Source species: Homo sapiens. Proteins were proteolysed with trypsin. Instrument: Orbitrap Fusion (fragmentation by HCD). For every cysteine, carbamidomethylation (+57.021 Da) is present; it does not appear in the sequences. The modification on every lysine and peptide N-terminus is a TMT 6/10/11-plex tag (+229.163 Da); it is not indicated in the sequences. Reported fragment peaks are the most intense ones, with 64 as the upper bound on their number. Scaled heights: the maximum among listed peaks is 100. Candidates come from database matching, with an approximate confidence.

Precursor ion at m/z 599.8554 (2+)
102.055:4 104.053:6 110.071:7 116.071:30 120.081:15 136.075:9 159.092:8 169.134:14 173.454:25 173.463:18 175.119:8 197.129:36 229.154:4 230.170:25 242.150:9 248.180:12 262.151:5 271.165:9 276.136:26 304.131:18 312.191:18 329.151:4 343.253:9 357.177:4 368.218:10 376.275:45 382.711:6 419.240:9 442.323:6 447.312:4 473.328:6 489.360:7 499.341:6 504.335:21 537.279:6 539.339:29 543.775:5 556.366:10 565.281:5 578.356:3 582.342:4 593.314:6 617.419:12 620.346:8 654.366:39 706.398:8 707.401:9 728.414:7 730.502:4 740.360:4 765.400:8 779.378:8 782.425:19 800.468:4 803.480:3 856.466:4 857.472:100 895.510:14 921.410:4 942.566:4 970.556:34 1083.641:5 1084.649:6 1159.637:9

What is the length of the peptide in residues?
9 residues long.

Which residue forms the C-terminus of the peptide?
Proline, i.e. P.

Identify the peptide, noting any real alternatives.
IVGGWDLLP (99%)

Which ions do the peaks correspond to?
y1 at 116.071 | immonium W at 159.092 | y2 at 229.154 | intact tag at 230.170 | b1 at 343.253 | b2 at 442.323 | b3 at 499.341 | b4 at 556.366 | b6 at 857.472 | a7 at 942.566 | b7 at 970.556 | b8 at 1083.641 | b8+i at 1084.649